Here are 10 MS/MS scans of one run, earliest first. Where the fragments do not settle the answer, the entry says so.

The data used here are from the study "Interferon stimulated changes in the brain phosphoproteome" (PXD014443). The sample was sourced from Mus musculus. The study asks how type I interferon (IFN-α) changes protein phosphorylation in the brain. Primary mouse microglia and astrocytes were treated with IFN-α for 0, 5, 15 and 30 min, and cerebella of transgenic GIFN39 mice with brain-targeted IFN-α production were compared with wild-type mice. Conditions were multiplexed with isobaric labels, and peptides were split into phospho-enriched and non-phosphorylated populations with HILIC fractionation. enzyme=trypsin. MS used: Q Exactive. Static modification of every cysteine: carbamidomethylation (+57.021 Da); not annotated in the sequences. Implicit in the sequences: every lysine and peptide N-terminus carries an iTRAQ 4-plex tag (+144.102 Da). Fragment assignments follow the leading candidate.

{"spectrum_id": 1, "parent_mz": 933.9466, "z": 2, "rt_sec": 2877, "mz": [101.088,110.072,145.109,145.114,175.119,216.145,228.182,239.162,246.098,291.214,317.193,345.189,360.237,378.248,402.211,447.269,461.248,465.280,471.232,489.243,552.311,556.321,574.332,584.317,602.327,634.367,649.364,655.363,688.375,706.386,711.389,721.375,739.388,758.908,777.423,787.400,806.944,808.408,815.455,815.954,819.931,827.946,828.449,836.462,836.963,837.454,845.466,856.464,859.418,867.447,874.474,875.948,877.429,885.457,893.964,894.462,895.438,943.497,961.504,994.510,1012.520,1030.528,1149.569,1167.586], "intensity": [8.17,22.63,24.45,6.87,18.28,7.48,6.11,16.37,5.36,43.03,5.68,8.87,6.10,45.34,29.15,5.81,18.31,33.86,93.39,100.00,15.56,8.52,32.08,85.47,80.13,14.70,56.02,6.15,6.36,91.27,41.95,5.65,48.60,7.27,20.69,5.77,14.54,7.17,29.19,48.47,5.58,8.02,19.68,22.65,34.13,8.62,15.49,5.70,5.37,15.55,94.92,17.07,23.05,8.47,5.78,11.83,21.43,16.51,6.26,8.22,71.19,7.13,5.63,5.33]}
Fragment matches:
m/z 291.214: y1 +K
m/z 378.248: y2 +S
m/z 465.280: y3 +S
m/z 552.311: y4 +S
m/z 649.364: y5 +P
m/z 706.386: y6 +G
m/z 777.423: y7 +A
m/z 874.474: y8 +P
m/z 216.145: b1 +A
m/z 345.189: b2 +E
m/z 402.211: b3 +G
m/z 489.243: b4 +S
m/z 602.327: b5 +L
m/z 739.388: b6 +H
m/z 360.237: y2-H2O
m/z 447.269: y3-H2O
m/z 688.375: y6-H2O
m/z 856.464: y8-H2O
m/z 943.497: y9-H3PO4
m/z 1030.528: y10-H3PO4
m/z 1167.586: y11-H3PO4
m/z 471.232: b4-H2O
m/z 584.317: b5-H2O
m/z 721.375: b6-H2O
m/z 808.408: b7-H2O
m/z 895.438: b8-H3PO4
m/z 317.193: a2
m/z 461.248: a4
m/z 574.332: a5
m/z 711.389: a6
m/z 110.072: imm H
m/z 145.109: whole tag
Candidate sequences:
- AEGSLHSS(ph)PAGPSSSK [75%]
- AEGSLHS(ph)SPAGPSSSK [20%]
Positional isomers that this scan does not fully resolve.

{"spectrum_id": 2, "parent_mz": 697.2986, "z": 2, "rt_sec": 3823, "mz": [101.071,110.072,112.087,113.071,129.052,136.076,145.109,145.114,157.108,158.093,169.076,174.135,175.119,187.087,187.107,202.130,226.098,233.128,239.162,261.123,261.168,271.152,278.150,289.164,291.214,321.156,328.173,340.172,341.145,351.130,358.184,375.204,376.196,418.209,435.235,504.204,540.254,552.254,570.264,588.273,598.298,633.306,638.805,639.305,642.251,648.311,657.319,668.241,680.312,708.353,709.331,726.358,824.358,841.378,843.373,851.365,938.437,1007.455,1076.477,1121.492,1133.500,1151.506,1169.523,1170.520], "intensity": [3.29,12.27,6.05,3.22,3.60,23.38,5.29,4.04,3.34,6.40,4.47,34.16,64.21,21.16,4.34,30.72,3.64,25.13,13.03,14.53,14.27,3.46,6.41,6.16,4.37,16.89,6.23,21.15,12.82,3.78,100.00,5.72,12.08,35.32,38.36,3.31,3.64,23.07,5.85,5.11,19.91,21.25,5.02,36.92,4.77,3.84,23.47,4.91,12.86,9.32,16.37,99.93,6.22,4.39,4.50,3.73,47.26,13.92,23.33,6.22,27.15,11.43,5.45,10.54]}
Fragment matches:
m/z 175.119: y1 +R
m/z 435.235: y3 +PY
m/z 598.298: y4 +Y
m/z 726.358: y5 +Q
m/z 841.378: y6 +D
m/z 938.437: y7 +P
m/z 202.130: b1 +G
m/z 289.164: b2 +S
m/z 668.241: b5 +S(ph)PD
m/z 157.108: y1-H2O
m/z 158.093: y1-NH3
m/z 321.156: y2-NH3
m/z 418.209: y3-NH3
m/z 709.331: y5-NH3
m/z 824.358: y6-NH3
m/z 1007.455: y8-H3PO4
m/z 271.152: b2-H2O
m/z 358.184: b3-H3PO4
m/z 570.264: b5-H3PO4
m/z 174.135: a1
m/z 261.168: a2
m/z 648.311: p-H3PO4++
m/z 233.128: int. YP-CO
m/z 261.123: int. YP
m/z 341.145: int. PDQ
m/z 101.071: imm Q
m/z 112.087: imm R-NH3
m/z 136.076: imm Y
m/z 145.109: whole tag
Candidate sequences:
- GSS(ph)PDQYPYR [99%]
Modifications: phosphorylation on S3
Monoisotopic mass: 1392.5833 Da
Matched intensity: 64%
Bonds covered: 8 of 9

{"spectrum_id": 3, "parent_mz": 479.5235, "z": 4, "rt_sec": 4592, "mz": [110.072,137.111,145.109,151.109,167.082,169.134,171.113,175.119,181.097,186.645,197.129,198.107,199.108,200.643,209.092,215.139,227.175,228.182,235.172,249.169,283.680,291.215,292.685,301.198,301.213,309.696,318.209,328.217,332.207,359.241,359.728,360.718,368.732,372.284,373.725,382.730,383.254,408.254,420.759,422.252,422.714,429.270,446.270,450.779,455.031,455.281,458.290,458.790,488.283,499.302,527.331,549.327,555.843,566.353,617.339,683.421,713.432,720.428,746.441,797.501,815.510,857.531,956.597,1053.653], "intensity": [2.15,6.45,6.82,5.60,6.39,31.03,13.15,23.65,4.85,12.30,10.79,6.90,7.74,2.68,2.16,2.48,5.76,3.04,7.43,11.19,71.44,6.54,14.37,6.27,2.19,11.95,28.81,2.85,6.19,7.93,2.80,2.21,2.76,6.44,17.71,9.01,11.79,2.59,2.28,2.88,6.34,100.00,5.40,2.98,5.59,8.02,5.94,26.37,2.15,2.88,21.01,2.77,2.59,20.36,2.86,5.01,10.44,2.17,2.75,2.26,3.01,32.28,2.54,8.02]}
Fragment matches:
m/z 175.119: y1 +R
m/z 359.241: y3 +AI
m/z 488.283: y4 +E
m/z 857.531: y6 +PK
m/z 429.270: y6++
m/z 956.597: y7 +V
m/z 1053.653: y8 +P
m/z 527.331: y8++
m/z 301.213: b1 +R
m/z 151.109: b1++
m/z 200.643: b2++ +V
m/z 249.169: b3++ +P
m/z 420.759: y6-NH3++
m/z 383.254: b2-NH3
m/z 566.353: b4-H3PO4
m/z 283.680: b4-H3PO4++
m/z 332.207: b5-H3PO4++
m/z 382.730: b6-H3PO4++
m/z 422.714: b6-H2O++
m/z 372.284: a2
m/z 455.031: p-H3PO4++++
m/z 169.134: int. VP-CO
m/z 171.113: int. PT-CO
m/z 181.097: int. PT-H2O
m/z 197.129: int. VP
m/z 199.108: int. PT
m/z 499.302: int. PKE
m/z 683.421: int. PKEAI
m/z 145.109: whole tag
m/z 455.281: p-H3PO4++++ isotope
Candidate sequences:
- RVPS(ph)PTPVPKEAIR [95%]
Modifications: phosphorylation on S4
Monoisotopic mass: 1914.0696 Da
Matched intensity: 66%
Bonds covered: 9 of 13

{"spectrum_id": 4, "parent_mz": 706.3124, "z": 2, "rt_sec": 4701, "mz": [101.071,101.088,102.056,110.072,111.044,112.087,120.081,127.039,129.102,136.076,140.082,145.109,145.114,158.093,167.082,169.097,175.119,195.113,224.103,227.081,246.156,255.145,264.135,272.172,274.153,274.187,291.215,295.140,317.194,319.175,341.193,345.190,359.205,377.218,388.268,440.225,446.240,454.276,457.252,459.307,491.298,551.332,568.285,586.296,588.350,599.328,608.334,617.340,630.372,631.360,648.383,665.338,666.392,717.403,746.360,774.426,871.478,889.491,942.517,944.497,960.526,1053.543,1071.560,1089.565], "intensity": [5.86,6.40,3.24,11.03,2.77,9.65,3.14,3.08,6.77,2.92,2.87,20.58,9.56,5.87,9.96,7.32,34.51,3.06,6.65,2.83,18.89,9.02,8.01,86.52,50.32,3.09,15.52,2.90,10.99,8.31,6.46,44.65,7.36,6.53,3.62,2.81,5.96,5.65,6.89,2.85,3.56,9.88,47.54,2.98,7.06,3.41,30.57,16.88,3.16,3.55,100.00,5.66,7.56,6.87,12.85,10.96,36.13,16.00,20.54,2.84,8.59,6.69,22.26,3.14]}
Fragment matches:
m/z 175.119: y1 +R
m/z 272.172: y2 +P
m/z 746.360: y6
m/z 274.153: b1 +E
m/z 345.190: b2 +A
m/z 158.093: y1-NH3
m/z 255.145: y2-NH3
m/z 341.193: y3-H3PO4
m/z 454.276: y4-H3PO4
m/z 551.332: y5-H3PO4
m/z 648.383: y6-H3PO4
m/z 568.285: b5-H3PO4
m/z 665.338: b6-H3PO4
m/z 246.156: a1
m/z 317.194: a2
m/z 169.097: int. AP
m/z 195.113: int. PP
m/z 102.056: imm E
m/z 112.087: imm R-NH3
m/z 145.109: whole tag
Candidate sequences:
- EAPGS(ph)PPLS(ph)PR [99%]
Modifications: phosphorylation on S5 and phosphorylation on S9
Monoisotopic mass: 1410.6067 Da
Matched intensity: 58%
Bonds covered: 5 of 10

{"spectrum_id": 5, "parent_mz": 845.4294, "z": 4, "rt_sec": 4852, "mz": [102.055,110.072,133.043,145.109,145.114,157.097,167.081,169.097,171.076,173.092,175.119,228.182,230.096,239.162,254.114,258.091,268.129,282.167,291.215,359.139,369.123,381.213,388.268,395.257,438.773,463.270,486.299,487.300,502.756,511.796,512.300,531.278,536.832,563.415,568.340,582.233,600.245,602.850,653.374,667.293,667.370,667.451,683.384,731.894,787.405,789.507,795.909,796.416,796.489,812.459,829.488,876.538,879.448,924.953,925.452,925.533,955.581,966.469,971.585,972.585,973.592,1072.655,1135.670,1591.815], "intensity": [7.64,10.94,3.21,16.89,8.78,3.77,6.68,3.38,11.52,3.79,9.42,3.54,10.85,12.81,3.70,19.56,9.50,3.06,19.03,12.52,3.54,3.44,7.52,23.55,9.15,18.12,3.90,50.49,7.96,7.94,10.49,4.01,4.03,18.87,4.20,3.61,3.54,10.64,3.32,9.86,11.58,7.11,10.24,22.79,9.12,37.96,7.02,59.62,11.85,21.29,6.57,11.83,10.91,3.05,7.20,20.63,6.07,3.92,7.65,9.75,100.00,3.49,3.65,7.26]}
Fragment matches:
m/z 291.215: y1 +K
m/z 563.415: y2 +K
m/z 789.507: y4 +PE
m/z 876.538: y5 +S
m/z 438.773: y5++
m/z 973.592: y6 +P
m/z 487.300: y6++
m/z 1072.655: y7 +V
m/z 536.832: y7++
m/z 282.167: b1 +H
m/z 667.451: b3 +IK
m/z 796.489: b4 +E
m/z 925.533: b5 +E
m/z 463.270: b5++
m/z 511.796: b6++ +P
m/z 1135.670: b7 +L
m/z 568.340: b7++
m/z 955.581: y6-H2O
m/z 602.850: b8-H3PO4++
m/z 667.370: b9-H3PO4++
m/z 731.894: b10-H3PO4++
m/z 1591.815: b11-H3PO4
m/z 796.416: b11-H3PO4++
m/z 924.953: b13-H3PO4++
m/z 173.092: int. TA
m/z 230.096: int. PC-CO
m/z 258.091: int. PC
m/z 359.139: int. PCT
m/z 381.213: int. VPSP
m/z 683.384: int. PSPEK
m/z 102.055: imm E
m/z 110.072: imm H
m/z 133.043: imm C(cam)
m/z 145.109: whole tag
Candidate sequences:
- HIKEEPLS(ph)EEEPCTSTAVPSPEKK [99%]
Modifications: phosphorylation on S8
Monoisotopic mass: 3377.6913 Da
Matched intensity: 70%
Bonds covered: 12 of 23

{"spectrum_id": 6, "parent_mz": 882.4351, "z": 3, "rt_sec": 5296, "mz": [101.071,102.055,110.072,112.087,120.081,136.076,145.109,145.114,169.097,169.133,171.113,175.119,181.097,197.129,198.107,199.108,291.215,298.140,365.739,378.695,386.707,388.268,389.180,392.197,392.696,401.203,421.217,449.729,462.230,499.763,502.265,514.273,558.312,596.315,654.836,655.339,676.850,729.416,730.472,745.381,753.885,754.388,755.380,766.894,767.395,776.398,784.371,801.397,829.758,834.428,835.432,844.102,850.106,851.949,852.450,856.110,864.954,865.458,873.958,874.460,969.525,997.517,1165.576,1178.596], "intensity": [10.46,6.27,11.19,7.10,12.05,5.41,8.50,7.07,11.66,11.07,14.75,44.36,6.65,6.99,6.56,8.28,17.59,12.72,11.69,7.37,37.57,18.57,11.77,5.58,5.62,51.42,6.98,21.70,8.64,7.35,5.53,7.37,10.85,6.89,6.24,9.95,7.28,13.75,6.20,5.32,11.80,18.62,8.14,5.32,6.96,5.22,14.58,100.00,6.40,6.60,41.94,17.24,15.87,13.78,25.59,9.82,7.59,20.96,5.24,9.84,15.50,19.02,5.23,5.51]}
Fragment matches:
m/z 175.119: y1 +R
m/z 462.230: y4 +ASE
m/z 386.707: y7++ +PGR
m/z 558.312: b4
m/z 801.397: b6 +QD
m/z 401.203: b6++
m/z 449.729: b7++ +P
m/z 997.517: b8 +V
m/z 755.380: y7-NH3
m/z 421.217: y8-H3PO4++
m/z 676.850: y13-H3PO4++
m/z 873.958: y17-H3PO4++
m/z 784.371: b6-NH3
m/z 392.197: b6-H2O++
m/z 1178.596: b10-NH3
m/z 969.525: a8
m/z 169.097: int. PA
m/z 169.133: int. PV-CO
m/z 171.113: int. PT-CO
m/z 181.097: int. PT-H2O
m/z 197.129: int. PV
m/z 199.108: int. PT
m/z 298.140: int. PAE
m/z 101.071: imm Q
m/z 102.055: imm E
m/z 112.087: imm R-NH3
m/z 145.109: whole tag
m/z 392.696: b6-H2O++ isotope
m/z 874.460: y17-H3PO4++ isotope
Candidate sequences:
- RAGEQDPVPTPAELTS(ph)PGRASER [90%]
Modifications: phosphorylation on S16
Monoisotopic mass: 2644.2728 Da
Matched intensity: 55%
Bonds covered: 7 of 22

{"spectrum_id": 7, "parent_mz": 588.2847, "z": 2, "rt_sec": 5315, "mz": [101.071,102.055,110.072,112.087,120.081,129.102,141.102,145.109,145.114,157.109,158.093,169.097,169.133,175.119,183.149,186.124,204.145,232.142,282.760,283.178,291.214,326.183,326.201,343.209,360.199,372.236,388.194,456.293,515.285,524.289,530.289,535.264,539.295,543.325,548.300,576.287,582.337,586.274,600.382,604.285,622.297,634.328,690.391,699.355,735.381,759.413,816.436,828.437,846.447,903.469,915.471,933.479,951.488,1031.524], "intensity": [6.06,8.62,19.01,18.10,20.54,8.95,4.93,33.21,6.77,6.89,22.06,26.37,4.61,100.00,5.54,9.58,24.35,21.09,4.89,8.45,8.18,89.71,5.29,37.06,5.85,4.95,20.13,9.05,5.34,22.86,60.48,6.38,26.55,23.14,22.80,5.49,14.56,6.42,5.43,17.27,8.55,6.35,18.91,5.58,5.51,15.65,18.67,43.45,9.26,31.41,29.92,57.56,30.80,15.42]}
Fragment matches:
m/z 175.119: y1 +R
m/z 343.209: y3 +PA
m/z 456.293: y4 +L
m/z 543.325: y5 +S
m/z 690.391: y6 +F
m/z 232.142: b1 +S
m/z 157.109: y1-H2O
m/z 158.093: y1-NH3
m/z 326.183: y3-NH3
m/z 759.413: y7-H3PO4
m/z 846.447: y8-H3PO4
m/z 388.194: b3-H3PO4
m/z 535.264: b4-H3PO4
m/z 622.297: b5-H3PO4
m/z 735.381: b6-H3PO4
m/z 903.469: b8-H3PO4
m/z 204.145: a1
m/z 539.295: p-H3PO4++
m/z 141.102: int. PA-CO
m/z 169.097: int. PA
m/z 112.087: imm R-NH3
m/z 120.081: imm F
m/z 145.109: whole tag
Candidate sequences:
- SSS(ph)FSLPAR [90%]
- SS(ph)SFSLPAR [5%]
Positional isomers that this scan does not fully resolve.
Modifications: phosphorylation on S3
Monoisotopic mass: 1174.5505 Da
Matched intensity: 55%
Bonds covered: 6 of 8

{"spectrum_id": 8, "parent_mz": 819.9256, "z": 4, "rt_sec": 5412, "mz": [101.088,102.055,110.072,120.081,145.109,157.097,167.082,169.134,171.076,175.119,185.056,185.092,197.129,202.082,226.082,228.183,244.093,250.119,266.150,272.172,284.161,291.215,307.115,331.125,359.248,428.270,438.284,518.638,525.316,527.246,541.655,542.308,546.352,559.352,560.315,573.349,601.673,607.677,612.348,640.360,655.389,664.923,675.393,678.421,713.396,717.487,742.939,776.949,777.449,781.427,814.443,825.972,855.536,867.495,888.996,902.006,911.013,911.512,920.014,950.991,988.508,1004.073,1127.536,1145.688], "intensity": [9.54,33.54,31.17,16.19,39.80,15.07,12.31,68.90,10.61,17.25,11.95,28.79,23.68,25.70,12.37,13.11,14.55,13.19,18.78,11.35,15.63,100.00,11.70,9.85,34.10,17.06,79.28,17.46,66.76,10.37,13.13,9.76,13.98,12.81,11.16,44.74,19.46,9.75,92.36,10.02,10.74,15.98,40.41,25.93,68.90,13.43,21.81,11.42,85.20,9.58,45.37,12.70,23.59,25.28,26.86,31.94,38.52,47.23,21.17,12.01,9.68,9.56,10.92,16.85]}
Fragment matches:
m/z 291.215: y1 +K
m/z 438.284: y2 +F
m/z 525.316: y3 +S
m/z 612.348: y4 +S
m/z 713.396: y5 +T
m/z 814.443: y6 +T
m/z 546.352: b2 +EK
m/z 675.393: b3 +E
m/z 1145.688: b6 +PTK
m/z 573.349: b6++
m/z 678.421: b8++ +PL
m/z 742.939: b9++ +E
m/z 1127.536: y9-NH3
m/z 777.449: b10-H3PO4++
m/z 825.972: b11-H3PO4++
m/z 920.014: b13-H3PO4++
m/z 157.097: int. SP-CO
m/z 167.082: int. SP-H2O
m/z 169.134: int. PV-CO
m/z 185.092: int. SP
m/z 197.129: int. PV
m/z 202.082: int. SN
m/z 226.082: int. NE-H2O
m/z 244.093: int. NE
m/z 266.150: int. SPV-H2O
m/z 284.161: int. SPV
m/z 331.125: int. SNE
m/z 527.246: int. PVSNE
m/z 102.055: imm E
m/z 120.081: imm F
m/z 145.109: whole tag
Candidate sequences:
- EKEPTKPLES(ph)PTSPVSNETTSSFK [95%]
Modifications: phosphorylation on S10
Monoisotopic mass: 3275.6661 Da
Matched intensity: 66%
Bonds covered: 11 of 23

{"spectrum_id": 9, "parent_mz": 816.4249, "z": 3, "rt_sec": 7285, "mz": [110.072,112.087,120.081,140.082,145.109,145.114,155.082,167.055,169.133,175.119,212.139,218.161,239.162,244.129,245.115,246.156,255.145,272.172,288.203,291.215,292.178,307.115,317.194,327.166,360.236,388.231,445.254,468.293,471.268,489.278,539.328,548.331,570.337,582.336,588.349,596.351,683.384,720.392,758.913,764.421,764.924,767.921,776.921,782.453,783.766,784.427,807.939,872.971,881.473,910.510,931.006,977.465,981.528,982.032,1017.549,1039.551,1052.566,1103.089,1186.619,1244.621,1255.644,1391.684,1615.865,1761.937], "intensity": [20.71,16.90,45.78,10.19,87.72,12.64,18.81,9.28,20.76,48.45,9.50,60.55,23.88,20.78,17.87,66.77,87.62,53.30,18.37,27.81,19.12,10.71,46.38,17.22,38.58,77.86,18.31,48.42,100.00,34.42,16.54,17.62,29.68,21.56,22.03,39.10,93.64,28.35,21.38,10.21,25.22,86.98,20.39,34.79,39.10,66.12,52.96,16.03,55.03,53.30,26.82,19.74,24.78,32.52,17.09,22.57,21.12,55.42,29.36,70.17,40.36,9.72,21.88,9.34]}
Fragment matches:
m/z 175.119: y1 +R
m/z 272.172: y2 +P
m/z 468.293: y4 +PV
m/z 539.328: y5 +A
m/z 596.351: y6 +G
m/z 683.384: y7 +S
m/z 782.453: y8 +V
m/z 910.510: y9 +Q
m/z 1039.551: y10 +E
m/z 1186.619: y11 +F
m/z 246.156: b1 +T
m/z 317.194: b2 +A
m/z 388.231: b3 +A
m/z 489.278: b4 +T
m/z 588.349: b5 +V
m/z 255.145: y2-NH3
m/z 1255.644: y12-H3PO4
m/z 764.421: y13-H3PO4++
m/z 807.939: y14-H3PO4++
m/z 1761.937: y15-H3PO4
m/z 881.473: y15-H3PO4++
m/z 931.006: y16-H3PO4++
m/z 981.528: y17-H3PO4++
m/z 1052.566: y19-H3PO4++
m/z 471.268: b4-H2O
m/z 570.337: b5-H2O
m/z 1244.621: b9-NH3
m/z 582.336: b9-H3PO4++
m/z 1391.684: b10-NH3
m/z 720.392: b11-H3PO4++
m/z 784.427: b12-H3PO4++
m/z 218.161: a1
m/z 360.236: a3
m/z 783.766: p-H3PO4+++
m/z 244.129: int. AAT
m/z 112.087: imm R-NH3
m/z 120.081: imm F
m/z 145.109: whole tag
m/z 982.032: y17-H3PO4++ isotope
Candidate sequences:
- TAATVFSKS(ph)FEQVSGAPVPR [98%]
Modifications: phosphorylation on S9
Monoisotopic mass: 2446.2501 Da
Matched intensity: 75%
Bonds covered: 15 of 19

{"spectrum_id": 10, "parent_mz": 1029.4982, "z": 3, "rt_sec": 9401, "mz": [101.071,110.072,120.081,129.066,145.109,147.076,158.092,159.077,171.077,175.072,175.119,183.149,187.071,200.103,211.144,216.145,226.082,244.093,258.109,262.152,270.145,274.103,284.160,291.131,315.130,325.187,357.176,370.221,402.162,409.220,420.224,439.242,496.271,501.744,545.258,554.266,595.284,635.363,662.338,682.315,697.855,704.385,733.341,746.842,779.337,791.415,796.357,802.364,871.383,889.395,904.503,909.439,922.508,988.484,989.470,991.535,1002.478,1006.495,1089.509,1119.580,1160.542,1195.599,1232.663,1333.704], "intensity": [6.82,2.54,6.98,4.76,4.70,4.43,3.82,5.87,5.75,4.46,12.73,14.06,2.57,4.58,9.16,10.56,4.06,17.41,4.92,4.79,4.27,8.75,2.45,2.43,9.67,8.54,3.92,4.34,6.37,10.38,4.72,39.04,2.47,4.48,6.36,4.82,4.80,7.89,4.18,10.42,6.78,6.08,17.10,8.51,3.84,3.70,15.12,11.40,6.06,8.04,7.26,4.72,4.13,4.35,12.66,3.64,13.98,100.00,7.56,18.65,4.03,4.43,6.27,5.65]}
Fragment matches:
m/z 175.119: y1 +R
m/z 262.152: y2 +S
m/z 409.220: y3 +F
m/z 595.284: y5 +GE
m/z 682.315: y6 +S
m/z 796.357: y7 +N
m/z 909.439: y8 +L
m/z 1006.495: y9 +P
m/z 1119.580: y10 +L
m/z 1232.663: y11 +L
m/z 1333.704: y12 +T
m/z 216.145: b1 +A
m/z 370.221: b3 +PG
m/z 733.341: b6 +S(ph)PV
m/z 158.092: y1-NH3
m/z 779.337: y7-NH3
m/z 988.484: y9-H2O
m/z 989.470: y9-NH3
m/z 439.242: b4-H3PO4
m/z 635.363: b6-H3PO4
m/z 802.364: b7-H2O
m/z 889.395: b8-H2O
m/z 922.508: b9-H3PO4
m/z 1002.478: b9-H2O
m/z 1089.509: b10-H2O
m/z 1160.542: b11-H2O
m/z 1195.599: b12-H3PO4
m/z 147.076: int. SS-CO
m/z 159.077: int. SA
m/z 175.072: int. SS
m/z 183.149: int. LP-CO
m/z 187.071: int. AD
m/z 200.103: int. QA
m/z 211.144: int. LP
m/z 244.093: int. DQ
m/z 274.103: int. SAD
m/z 284.160: int. PVS
m/z 315.130: int. ADQ
m/z 325.187: int. PLN
m/z 402.162: int. SADQ
m/z 101.071: imm Q
m/z 120.081: imm F
m/z 145.109: whole tag
Candidate sequences:
- APGS(ph)PVSSLSADQASSSTLLPLNSGEFSR [99%]
Modifications: phosphorylation on S4
Monoisotopic mass: 3085.4727 Da
Matched intensity: 82%
Bonds covered: 14 of 28